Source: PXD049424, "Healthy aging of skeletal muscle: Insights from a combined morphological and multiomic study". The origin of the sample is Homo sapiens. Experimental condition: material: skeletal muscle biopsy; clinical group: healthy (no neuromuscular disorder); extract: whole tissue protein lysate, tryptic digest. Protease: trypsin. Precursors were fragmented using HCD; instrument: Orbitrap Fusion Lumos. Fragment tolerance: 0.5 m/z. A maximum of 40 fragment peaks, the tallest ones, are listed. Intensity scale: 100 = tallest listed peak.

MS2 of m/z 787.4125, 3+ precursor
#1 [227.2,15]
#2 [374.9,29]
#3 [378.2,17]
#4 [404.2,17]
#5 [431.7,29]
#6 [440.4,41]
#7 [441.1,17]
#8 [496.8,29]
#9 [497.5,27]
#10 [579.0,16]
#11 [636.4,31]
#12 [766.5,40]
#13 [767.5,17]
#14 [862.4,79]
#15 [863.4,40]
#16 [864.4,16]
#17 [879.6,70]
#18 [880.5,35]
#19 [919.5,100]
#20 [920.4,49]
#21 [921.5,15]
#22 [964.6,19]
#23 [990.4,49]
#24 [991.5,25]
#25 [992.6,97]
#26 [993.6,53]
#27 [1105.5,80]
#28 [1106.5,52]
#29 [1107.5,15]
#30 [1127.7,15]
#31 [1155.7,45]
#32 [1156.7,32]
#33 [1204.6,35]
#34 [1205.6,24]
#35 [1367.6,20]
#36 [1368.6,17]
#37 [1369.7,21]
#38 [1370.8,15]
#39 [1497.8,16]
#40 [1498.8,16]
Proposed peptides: {"RIGQ[+0.9840]PTLLLYVDAGPETMTQR": "65%", "RIGQPTLLLYVDAGPETMTQR via the M+1 peak": "5%"}
Annotated peaks for the first candidate: y3 at 404.2, y5 at 636.4, y7 at 862.4, y8 at 919.5, y9 at 990.4, y10 at 1105.5, y11 at 1204.6, y12 at 1367.6, b9^2+ at 497.5, b10^2+ at 579.0, y7^2+ or b8-18^2+ at 431.7, y7 M+1 at 863.4, y8 M+1 at 920.4, y9 M+1 at 991.5, y10 M+1 at 1106.5, y11 M+1 at 1205.6, y12 M+1 at 1368.6